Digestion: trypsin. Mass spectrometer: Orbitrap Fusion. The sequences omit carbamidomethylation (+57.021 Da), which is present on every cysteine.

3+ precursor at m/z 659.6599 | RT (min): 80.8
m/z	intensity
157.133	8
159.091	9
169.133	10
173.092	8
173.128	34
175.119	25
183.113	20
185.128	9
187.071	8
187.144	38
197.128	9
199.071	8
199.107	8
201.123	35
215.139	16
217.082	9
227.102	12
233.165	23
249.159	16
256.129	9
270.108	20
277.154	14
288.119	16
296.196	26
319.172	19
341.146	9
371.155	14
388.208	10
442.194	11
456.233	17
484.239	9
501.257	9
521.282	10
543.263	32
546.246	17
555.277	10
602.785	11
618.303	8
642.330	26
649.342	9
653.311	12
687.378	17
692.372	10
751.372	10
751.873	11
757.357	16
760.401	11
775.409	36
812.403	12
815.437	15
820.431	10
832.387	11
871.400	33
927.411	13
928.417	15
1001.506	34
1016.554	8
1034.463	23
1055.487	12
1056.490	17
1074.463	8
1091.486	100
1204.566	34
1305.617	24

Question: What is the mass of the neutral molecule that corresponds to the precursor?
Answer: 1975.958 Da [(m/z − 1.00728) × 3].

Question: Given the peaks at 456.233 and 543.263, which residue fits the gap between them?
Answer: Taking the difference yields 87.030, in agreement with serine (S), residue mass 87.032.

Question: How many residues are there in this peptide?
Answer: It has 19 residues.

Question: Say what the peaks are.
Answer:
y1 175.119
y3 319.172
y4 456.233
y5 543.263
y6 642.330
y7 757.357
y8 871.400
y9 1034.463
y10 1091.486
y10++ 546.246
y11 1204.566
y11++ 602.785
y12 1305.617
y12++ 653.311
y16++ 832.387
b2 201.123
y10-NH3 1074.463
b2-H2O 183.113
b3-H2O 296.196
a2 173.128
int(IA-CO) 157.133
int(TA) 173.092
int(IA) 185.128
int(AD) 187.071
int(TI-CO) 187.144
int(TI-H2O) 197.128
int(DT-H2O) 199.071
int(TI) 215.139
int(DT) 217.082
int(ADT-H2O) 270.108
int(ADT) 288.119

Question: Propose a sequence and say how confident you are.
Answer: VTIADTATLGYNDVSHGSR
ID confidence: secure, 99%
Also possible: none
Probable second peptide in the scan: FLQDYQAGFAR, 2+, precursor 658.32. Ions: y5 521.282, y6 649.342, y7 812.403, y9 1055.487